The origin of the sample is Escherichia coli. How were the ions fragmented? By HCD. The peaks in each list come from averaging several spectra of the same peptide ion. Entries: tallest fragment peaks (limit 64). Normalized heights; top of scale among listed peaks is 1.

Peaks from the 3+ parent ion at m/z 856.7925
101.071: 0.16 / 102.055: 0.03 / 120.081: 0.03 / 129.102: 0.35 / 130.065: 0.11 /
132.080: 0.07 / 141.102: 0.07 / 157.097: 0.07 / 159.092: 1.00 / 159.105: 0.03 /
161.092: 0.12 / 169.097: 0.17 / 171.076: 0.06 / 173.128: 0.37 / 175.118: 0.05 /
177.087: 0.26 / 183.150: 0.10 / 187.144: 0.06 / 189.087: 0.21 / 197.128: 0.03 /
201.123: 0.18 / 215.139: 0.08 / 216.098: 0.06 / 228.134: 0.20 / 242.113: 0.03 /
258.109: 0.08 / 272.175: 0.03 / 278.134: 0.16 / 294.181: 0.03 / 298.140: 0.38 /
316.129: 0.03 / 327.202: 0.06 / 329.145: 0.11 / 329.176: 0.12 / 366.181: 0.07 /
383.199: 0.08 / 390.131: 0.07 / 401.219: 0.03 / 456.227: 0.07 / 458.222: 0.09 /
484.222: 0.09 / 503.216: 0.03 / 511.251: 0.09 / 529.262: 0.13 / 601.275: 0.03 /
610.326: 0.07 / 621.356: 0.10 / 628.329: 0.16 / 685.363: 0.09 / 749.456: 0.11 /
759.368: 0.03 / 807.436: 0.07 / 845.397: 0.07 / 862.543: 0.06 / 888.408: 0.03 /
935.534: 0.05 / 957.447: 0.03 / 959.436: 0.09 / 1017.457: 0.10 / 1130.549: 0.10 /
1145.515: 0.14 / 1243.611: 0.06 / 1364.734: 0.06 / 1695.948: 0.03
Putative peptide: SLQEAVMEEIIKPILPAEWLTSA
Estimated confidence: 0.99
Lower-ranked matches: none
Calculated mass: 2567.3557 Da; Cleavages seen: 12 of 22; From protein: S-adenosylmethionine synthase (metK, P0A817)
Peak annotations: 159.092 immonium W, 298.140 int. PAE, 173.128 a2, 177.087 y2, 189.087 int. TS, 201.123 b2, 169.097 int. PA, 101.071 immonium Q, 628.329 b6, 278.134 y3, 529.262 b5, 161.092 int. TS-CO, 329.176 b3, 329.145 int. QEA, 1130.549 b10, 1017.457 b9, 621.356 int. PILPAE, 511.251 b5-H2O, 458.222 b4, 484.222 int. PAEW, 258.109 int. QE, 215.139 int. LT, 390.131 int. MEE, 141.102 int. PA-CO, 610.326 b6-H2O, 1243.611 b11, 171.076 int. TS-H2O, 187.144 int. LT-CO, 401.219 int. WLT, 503.216 int. MEEI, 888.408 b8, 197.128 int. LT-H2O, 316.129 int. EW, 759.368 b7, 102.055 immonium E